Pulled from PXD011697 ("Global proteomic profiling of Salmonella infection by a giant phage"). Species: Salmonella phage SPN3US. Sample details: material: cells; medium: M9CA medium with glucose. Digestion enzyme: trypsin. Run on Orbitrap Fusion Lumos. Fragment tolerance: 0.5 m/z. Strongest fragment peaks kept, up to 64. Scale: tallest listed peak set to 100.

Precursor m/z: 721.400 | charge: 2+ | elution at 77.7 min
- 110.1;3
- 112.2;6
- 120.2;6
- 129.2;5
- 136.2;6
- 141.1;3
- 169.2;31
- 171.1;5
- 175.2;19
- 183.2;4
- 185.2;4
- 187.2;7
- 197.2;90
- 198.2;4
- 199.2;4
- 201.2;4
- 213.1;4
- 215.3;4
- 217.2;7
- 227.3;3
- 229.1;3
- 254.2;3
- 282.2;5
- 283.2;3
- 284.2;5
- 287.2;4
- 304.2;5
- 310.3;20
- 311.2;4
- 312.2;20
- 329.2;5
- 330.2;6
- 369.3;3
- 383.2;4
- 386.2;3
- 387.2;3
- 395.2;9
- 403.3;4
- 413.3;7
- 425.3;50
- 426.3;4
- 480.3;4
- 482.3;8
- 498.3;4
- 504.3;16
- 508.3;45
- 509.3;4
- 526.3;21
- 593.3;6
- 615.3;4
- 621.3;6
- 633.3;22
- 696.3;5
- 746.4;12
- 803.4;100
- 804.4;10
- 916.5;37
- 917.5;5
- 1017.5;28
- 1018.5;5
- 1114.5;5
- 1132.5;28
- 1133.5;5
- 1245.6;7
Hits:
1) [Delta:H(2)C(2)]-LGLDTLGIETVER (90%)
Theoretical neutral mass: 1440.7824 Da
Explained intensity: 78%
Observed mass: 1440.785 Da
Order not shown by the fragments: L1-G2
Peak annotations:
y1	175.2
y2	304.2
y3	403.3
y4	504.3
y5	633.3
y6	746.4
y7	803.4
y8	916.5
y9	1017.5
y10	1132.5
y11	1245.6
b2	197.2
b3	310.3
b4	425.3
b5	526.3
b7	696.3
y2-NH3	287.2
y3-NH3	386.2
y5-H2O	615.3
y10-H2O	1114.5
b5-H2O	508.3
b6-H2O	621.3
a1	112.2
a2	169.2
a3	282.2
a5	498.3
b4 iso1	426.3
y7 iso1	804.4
y8 iso1	917.5
y9 iso1	1018.5
y10 iso1	1133.5